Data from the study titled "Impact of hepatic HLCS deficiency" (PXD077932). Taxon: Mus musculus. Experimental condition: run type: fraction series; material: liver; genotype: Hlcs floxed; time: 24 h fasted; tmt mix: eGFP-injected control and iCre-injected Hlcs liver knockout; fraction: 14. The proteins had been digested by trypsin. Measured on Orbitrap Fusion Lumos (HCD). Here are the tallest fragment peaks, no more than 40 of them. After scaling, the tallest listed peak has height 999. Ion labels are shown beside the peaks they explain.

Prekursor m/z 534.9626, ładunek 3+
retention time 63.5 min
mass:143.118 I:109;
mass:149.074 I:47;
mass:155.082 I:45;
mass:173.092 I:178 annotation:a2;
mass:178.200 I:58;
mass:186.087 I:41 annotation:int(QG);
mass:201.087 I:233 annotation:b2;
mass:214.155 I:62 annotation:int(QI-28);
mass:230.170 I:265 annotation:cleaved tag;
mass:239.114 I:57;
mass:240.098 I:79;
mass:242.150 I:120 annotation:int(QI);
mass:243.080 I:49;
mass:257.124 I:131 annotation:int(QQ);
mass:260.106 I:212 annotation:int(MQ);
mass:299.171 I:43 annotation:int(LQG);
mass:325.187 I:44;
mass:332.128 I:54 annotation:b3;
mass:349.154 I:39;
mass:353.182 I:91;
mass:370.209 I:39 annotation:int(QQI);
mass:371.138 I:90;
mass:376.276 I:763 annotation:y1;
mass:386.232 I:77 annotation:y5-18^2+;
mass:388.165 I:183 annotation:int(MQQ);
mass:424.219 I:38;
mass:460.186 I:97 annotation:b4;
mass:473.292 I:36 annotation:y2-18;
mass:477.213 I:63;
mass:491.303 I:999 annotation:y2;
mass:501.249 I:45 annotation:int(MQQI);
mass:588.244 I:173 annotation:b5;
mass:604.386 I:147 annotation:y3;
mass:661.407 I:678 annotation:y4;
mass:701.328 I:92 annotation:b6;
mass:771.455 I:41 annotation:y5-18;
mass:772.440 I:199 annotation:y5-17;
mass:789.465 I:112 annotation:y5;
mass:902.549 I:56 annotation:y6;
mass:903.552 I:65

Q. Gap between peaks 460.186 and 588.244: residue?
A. Spacing 128.058 -> glutamine (Q), residue mass 128.059.

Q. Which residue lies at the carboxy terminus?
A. The residue is lysine (K).

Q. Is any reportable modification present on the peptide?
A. Yes, the peptide carries a TMT 6/10/11-plex tag on K12.

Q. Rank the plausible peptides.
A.
1. AEMQQILQGLDK[+229.1629], confident

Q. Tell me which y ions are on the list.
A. y1, y2, y3, y4, y5 and y6.

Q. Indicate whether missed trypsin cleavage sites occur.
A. None were missed.